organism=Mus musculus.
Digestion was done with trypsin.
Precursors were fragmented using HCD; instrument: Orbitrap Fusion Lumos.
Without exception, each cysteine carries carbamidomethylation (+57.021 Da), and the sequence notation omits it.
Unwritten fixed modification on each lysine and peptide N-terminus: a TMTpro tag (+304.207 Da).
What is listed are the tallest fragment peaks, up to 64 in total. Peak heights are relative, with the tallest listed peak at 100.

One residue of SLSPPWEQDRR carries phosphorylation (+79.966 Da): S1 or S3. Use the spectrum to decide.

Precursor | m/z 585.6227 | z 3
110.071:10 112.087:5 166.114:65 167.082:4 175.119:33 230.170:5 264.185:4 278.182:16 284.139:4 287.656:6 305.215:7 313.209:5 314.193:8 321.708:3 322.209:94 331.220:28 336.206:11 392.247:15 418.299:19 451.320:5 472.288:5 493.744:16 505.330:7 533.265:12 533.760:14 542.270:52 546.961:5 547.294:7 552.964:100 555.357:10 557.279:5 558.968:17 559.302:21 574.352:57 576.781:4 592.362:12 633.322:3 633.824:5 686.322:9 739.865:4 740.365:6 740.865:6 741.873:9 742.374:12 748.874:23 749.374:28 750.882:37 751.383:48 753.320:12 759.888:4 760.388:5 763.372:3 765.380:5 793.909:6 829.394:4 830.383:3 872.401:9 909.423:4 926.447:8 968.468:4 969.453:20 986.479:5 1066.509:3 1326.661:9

With the modification at S3, the peptide reads SLS[+79.9663]PPWEQDRR. Localization to S3 is in line with b1 at 392.247 and b2 at 505.330; localization to S1 is not.

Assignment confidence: 99%
Assigned peaks:
- y1, 175.12
- y2, 331.22
- y2 2+, 166.11
- y4 2+, 287.66
- y7, 986.48
- y7 2+, 493.74
- y8 2+, 542.27
- b1, 392.25
- b2, 505.33
- y2-H2O, 313.21
- y2-NH3, 314.19
- y4-NH3, 557.28
- y5-NH3, 686.32
- y6-NH3, 872.40
- y7-H2O, 968.47
- y7-NH3, 969.45
- y8-NH3, 1066.51
- y8-H2O 2+, 533.27
- y8-NH3 2+, 533.76
- y9-H3PO4 2+, 576.78
- y10-H3PO4 2+, 633.32
- b3-H3PO4, 574.35
- b9-H3PO4, 1326.66
- precursor-H3PO4 3+, 552.96
- int(PW), 284.14
- int(PPWEQD), 753.32
- immonium R-NH3, 112.09
- tag ion, 305.22
- y10-H3PO4 2+ iso1, 633.82